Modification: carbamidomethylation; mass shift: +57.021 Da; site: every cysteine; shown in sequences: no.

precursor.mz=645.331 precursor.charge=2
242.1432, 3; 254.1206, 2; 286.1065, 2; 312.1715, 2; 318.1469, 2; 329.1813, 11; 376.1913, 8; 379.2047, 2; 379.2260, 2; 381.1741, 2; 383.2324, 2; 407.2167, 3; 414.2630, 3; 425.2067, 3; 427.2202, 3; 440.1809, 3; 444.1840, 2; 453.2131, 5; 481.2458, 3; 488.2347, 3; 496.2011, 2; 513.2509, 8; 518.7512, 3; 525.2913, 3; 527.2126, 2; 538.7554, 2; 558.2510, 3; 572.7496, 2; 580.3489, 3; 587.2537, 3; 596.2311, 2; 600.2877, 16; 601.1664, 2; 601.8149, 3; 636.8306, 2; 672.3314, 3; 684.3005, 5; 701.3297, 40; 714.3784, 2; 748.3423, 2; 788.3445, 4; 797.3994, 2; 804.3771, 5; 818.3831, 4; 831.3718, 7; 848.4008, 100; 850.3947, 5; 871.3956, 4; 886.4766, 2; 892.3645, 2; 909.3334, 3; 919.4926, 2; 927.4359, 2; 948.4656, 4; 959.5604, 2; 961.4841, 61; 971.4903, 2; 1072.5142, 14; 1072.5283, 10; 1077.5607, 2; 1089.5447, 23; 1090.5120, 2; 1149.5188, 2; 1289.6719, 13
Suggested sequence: SLQIFTSHNSR, 0.99
Intensity explained: 66% | Bond coverage: 8 of 10 | Observed mass: 1288.647 Da | Peptide ends: one end was not made by the enzyme | Order taken from the database: N9-R11
Fragment matches: 376.1913 y3, 513.2509 y4, 600.2877 y5, 701.3297 y6, 848.4008 y7, 961.4841 y8, 481.2458 y8^2, 1089.5447 y9, 601.8149 y10^2, 329.1813 b3, 684.3005 y6-NH3, 831.3718 y7-NH3, 1072.5142 y9-NH3

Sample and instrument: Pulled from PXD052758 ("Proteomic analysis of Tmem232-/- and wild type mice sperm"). Sample source (organism): Mus musculus. Experimental condition: material: sperm from caudal epididymis; time: 8 weeks old; multiplexed genotypes: Tmem232 knockout and wild type. Enzyme: trypsin. What were the spectra measured on? timsTOF Pro. Processing: isotope clusters collapsed and converted to charge 1; other peaks left as measured.